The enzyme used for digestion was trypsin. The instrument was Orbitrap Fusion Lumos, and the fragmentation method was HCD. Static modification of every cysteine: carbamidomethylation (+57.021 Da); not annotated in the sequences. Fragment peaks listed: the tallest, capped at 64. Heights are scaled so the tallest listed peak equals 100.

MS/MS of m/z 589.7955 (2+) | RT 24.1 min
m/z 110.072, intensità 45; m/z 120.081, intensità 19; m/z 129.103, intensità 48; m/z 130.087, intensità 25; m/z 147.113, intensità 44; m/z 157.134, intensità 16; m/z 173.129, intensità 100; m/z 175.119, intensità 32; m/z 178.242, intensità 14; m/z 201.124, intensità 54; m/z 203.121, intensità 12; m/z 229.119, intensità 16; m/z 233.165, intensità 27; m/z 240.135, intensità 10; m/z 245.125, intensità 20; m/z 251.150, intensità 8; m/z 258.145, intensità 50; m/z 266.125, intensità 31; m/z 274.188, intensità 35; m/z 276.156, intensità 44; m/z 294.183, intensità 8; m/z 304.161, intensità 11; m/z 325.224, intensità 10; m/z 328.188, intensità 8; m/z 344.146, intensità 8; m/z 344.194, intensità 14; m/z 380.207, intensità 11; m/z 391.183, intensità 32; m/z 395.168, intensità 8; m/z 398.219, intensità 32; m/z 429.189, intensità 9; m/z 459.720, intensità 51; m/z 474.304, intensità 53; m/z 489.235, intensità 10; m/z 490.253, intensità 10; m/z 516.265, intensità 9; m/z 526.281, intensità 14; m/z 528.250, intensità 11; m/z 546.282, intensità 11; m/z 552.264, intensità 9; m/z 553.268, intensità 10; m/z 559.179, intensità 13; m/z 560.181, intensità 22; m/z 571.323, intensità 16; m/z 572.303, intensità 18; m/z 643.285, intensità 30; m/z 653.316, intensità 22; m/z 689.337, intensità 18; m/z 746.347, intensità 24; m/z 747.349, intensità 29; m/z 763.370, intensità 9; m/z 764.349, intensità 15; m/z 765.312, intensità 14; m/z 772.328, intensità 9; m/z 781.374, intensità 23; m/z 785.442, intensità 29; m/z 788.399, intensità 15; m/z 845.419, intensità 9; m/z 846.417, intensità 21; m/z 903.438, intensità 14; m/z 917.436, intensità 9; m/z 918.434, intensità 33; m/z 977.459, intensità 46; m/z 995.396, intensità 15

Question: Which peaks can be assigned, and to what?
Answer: y_1 +K (147.113), y_2 +E (276.156), y_3 +D (391.183), y_4 +V (490.253), y_5 +Y (653.316), y_6 +Q (781.374), y_7 +H (918.434), y_7 2+ (459.720), y_8 2+ +L (516.265), b_3 +FLH (398.219), b_4 +Q (526.281), b_5 +Y (689.337), b_7 +VD (903.438), y_1-H2O (129.103), y_1-NH3 (130.087), y_2-H2O (258.145), y_6-H2O (763.370), y_6-NH3 (764.349), b_3-H2O (380.207), a_2 (233.165), VDE internal (344.146), HQY internal (429.189), imm. H (110.072), imm. F (120.081)

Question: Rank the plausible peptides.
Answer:
- FLHQYVDEK - very strong, 99%

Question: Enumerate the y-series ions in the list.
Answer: y1, y2, y3, y4, y5, y6, y7 and y8.

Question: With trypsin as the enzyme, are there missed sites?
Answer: There are none.

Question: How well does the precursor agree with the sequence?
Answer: Theoretical m/z 589.7957; mass error -0.3 ppm.